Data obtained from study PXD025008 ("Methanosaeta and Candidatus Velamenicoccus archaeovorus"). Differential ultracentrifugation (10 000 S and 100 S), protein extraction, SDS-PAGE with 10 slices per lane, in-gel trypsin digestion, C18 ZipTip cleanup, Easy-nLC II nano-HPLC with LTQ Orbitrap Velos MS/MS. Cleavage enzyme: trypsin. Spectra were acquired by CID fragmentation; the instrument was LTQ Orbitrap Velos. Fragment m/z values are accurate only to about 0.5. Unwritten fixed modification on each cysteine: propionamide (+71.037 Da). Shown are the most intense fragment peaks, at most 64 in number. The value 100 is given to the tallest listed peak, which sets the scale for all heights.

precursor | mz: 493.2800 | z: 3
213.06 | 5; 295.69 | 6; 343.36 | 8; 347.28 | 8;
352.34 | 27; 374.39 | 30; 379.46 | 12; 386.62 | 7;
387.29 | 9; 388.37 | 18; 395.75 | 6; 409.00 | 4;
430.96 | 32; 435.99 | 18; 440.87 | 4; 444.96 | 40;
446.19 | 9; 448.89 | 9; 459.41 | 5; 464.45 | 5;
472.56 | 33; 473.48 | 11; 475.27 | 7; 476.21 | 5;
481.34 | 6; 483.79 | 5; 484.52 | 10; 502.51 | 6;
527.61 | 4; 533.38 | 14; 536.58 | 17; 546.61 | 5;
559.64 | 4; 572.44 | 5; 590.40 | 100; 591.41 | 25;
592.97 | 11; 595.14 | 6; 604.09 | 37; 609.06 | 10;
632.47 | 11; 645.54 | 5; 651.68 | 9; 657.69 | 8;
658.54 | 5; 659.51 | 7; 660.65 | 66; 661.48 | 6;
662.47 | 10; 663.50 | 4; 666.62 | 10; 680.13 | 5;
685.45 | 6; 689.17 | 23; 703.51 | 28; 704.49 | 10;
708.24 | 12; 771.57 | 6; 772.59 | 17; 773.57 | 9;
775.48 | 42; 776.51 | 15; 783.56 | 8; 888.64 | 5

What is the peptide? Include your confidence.
TGLDKFLLGSVAEK
Confidence: 0.99

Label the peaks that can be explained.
{"295.69": "y6²⁺", "347.28": "y3", "352.34": "y7²⁺", "379.46": "b7-H2O²⁺", "387.29": "b4", "388.37": "b7²⁺", "409.00": "y8²⁺", "435.99": "b8-H2O²⁺", "444.96": "b8²⁺", "533.38": "y5", "546.61": "y10²⁺", "572.44": "y6-H2O", "590.40": "y6", "591.41": "y6 M+1", "592.97": "b12-H2O²⁺", "604.09": "y11²⁺", "660.65": "y12²⁺", "662.47": "b6", "663.50": "b6 M+1", "666.62": "b13²⁺", "689.17": "y13²⁺", "703.51": "y7", "704.49": "y7 M+1", "775.48": "b7", "776.51": "b7 M+1", "888.64": "b8"}